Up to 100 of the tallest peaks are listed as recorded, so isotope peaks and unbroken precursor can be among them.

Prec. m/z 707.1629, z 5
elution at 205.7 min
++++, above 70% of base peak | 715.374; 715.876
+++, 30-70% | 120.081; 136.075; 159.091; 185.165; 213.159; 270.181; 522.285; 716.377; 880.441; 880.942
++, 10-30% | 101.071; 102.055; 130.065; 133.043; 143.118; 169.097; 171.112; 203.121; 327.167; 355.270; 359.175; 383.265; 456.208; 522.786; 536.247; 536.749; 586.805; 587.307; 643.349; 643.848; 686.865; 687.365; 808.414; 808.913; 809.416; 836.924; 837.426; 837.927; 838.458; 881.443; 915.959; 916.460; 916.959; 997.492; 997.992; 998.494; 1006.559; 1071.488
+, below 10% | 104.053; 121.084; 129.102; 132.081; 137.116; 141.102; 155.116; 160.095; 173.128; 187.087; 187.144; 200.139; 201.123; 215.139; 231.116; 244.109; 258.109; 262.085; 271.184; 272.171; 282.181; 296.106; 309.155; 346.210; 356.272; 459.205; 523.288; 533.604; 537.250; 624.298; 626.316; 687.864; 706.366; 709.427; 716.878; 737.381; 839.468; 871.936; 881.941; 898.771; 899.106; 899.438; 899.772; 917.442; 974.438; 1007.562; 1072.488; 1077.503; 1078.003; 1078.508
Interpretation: VLGLPTQEPALGTTC[Carbamidomethyl]YASGWGSIEPEEFLRPR
Match confidence: 0.99
Alternative assignments: n/a
Share of listed intensity explained: 87%; Bonds covered: 18 of 31; Source protein: Kallikrein-2 (KLK2, P20151); Species: Homo sapiens; Precursor neutral mass: 3530.778 Da
Peak assignments: {"101.071": "imm(Q)", "102.055": "imm(E)", "120.081": "imm(F)", "121.084": "imm(F) iso1", "133.043": "imm(C(cam))", "136.075": "imm(Y)", "141.102": "internal-PA-CO", "143.118": "internal-LG-CO", "159.091": "imm(W)", "160.095": "imm(W) iso1", "169.097": "internal-PA", "171.112": "internal-LG", "173.128": "internal-SI-CO", "185.165": "a(2)", "201.123": "internal-SI", "213.159": "b(2)", "244.109": "internal-GW", "258.109": "internal-QE", "262.085": "internal-TC[Carbamidomethyl]", "270.181": "b(3)", "271.184": "b(3) iso1", "272.171": "y(2)", "282.181": "internal-PAL", "309.155": "internal-PTQ-H2O", "327.167": "internal-PTQ", "355.270": "a(4)", "356.272": "a(4) iso1", "383.265": "b(4)", "456.208": "internal-PTQE", "522.285": "y(8)²⁺", "522.786": "y(8)²⁺ iso1", "523.288": "y(8)²⁺ iso2", "586.805": "y(9)²⁺", "587.307": "y(9)²⁺ iso1", "624.298": "internal-PTQEPA", "643.349": "y(10)²⁺", "643.848": "y(10)²⁺ iso1", "686.865": "y(11)²⁺", "687.365": "y(11)²⁺ iso1", "687.864": "y(11)²⁺ iso2", "709.427": "b(7)", "715.374": "y(12)²⁺", "715.876": "y(12)²⁺ iso1", "716.377": "y(12)²⁺ iso2", "716.878": "y(12)²⁺ iso3", "808.414": "y(13)²⁺", "808.913": "y(13)²⁺ iso1", "809.416": "y(13)²⁺ iso2", "836.924": "y(14)²⁺", "837.426": "y(14)²⁺ iso1", "837.927": "y(14)²⁺ iso2", "838.458": "b(8)", "839.468": "b(8) iso1", "880.441": "y(15)²⁺", "880.942": "y(15)²⁺ iso1", "881.443": "y(15)²⁺ iso2", "881.941": "y(15)²⁺ iso3", "898.771": "y(24)³⁺", "899.106": "y(24)³⁺ iso1", "899.438": "y(24)³⁺ iso2", "899.772": "y(24)³⁺ iso3", "915.959": "y(16)²⁺", "916.460": "y(16)²⁺ iso1", "916.959": "y(16)²⁺ iso2", "997.492": "y(17)²⁺", "997.992": "y(17)²⁺ iso1", "998.494": "y(17)²⁺ iso2", "1006.559": "b(10)", "1007.562": "b(10) iso1", "1077.503": "y(18)²⁺", "1078.003": "y(18)²⁺ iso1", "1078.508": "y(18)²⁺ iso2"}

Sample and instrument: The sample under study is from Homo sapiens. Sample conditions: material: prostate tissue (FFPE radical prostatectomy); extract: whole cell protein extract, SAX fractionated; method: Super-SILAC spike-in reference, Q Exactive. Protein cleavage by trypsin. These are HCD spectra.